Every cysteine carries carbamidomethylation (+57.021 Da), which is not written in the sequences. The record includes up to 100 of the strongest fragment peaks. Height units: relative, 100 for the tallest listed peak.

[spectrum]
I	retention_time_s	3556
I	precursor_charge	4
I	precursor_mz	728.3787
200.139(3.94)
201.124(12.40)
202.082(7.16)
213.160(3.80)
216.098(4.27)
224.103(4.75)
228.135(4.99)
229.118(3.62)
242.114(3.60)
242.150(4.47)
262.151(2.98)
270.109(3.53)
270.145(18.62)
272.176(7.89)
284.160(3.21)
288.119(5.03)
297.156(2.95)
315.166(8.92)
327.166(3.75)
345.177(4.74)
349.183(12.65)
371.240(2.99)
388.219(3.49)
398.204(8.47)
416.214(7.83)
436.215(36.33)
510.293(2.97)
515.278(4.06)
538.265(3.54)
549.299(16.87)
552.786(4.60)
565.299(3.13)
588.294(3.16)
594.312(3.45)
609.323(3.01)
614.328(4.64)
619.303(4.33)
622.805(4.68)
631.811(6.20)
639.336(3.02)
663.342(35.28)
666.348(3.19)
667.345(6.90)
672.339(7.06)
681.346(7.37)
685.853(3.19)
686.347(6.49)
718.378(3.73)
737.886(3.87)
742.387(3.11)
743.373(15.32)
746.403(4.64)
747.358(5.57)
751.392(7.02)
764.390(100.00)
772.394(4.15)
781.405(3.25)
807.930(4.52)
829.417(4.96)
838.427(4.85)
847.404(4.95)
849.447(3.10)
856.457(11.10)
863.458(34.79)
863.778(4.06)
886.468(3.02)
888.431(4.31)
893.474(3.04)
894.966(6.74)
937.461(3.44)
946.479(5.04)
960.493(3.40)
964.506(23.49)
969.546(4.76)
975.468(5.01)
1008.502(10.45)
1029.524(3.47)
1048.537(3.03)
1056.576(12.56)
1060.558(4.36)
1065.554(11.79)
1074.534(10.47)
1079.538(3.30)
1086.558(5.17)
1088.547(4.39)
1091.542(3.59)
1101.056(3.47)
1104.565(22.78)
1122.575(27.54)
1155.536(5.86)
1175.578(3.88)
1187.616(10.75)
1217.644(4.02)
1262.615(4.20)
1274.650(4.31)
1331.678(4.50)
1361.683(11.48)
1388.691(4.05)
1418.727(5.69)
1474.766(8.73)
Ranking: {"SSLGAVQNRFDSVISNLGTTVTNLSSSR": "almost certain, 99%"}
Formula: C121H204N38O45; Calculated mass: 2909.4843 Da; Backbone bonds with an ion: 20 of 27; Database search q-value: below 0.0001; Organism: Cupriavidus necator
What each peak is: int(VQ-CO) 200.14 | int(SL) 201.12 | int(SN) 202.08 | int(VI) 213.16 | int(TN) 216.10 | int(VQ) 228.14 | int(LGA) 242.15 | y2 262.15 | b3-H2O 270.15 | int(ISN-H2O) 297.16 | int(ISN) 315.17 | b4-H2O 327.17 | b4 345.18 | y3 349.18 | a5 388.22 | b5-H2O 398.20 | b5 416.21 | y4 436.22 | b6 515.28 | y5 549.30 | y11-H2O 2+ 552.79 | b11 2+ 588.29 | y12-H2O 2+ 609.32 | b12-H2O 2+ 622.81 | b12 2+ 631.81 | y6 663.34 | y13-H2O 2+ 666.35 | b13-H2O 2+ 672.34 | b13 2+ 681.35 | b14 2+ 737.89 | y7-NH3 747.36 | y7 764.39 | b15-H2O 2+ 772.39 | b15 2+ 781.41 | b16-H2O 2+ 829.42 | b16 2+ 838.43 | y8 863.46 | b17 2+ 894.97 | y9 964.51 | b10 1060.56 | y10 1065.55 | y11-H2O 1104.57 | y11 1122.58 | b11 1175.58 | y12-H2O 1217.64 | b12 1262.62 | y24-H2O 2+ 1274.65 | b13 1361.68 | y14-H2O 1418.73 | b14 1474.77
Probable second peptide in the scan: GETLSLIGFGTFSK [z=2] - b3 288.12 | y6 686.35 | y7 743.37 | y8 856.46 | y9 969.55 | y10 1056.58

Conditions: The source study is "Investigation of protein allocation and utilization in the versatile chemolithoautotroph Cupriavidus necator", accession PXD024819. The sample was taken from Cupriavidus necator H16. Experimental condition: strain: H16 (DSM 428); genome: GCA_000009285.2; material: whole cells; setting: chemostat steady state; medium: minimal medium, ammonium limitation (fructose carbon source); dilution rate: 0.20 per hour. Peptides were produced with trypsin as the protease. Measured on Q Exactive HF (HCD).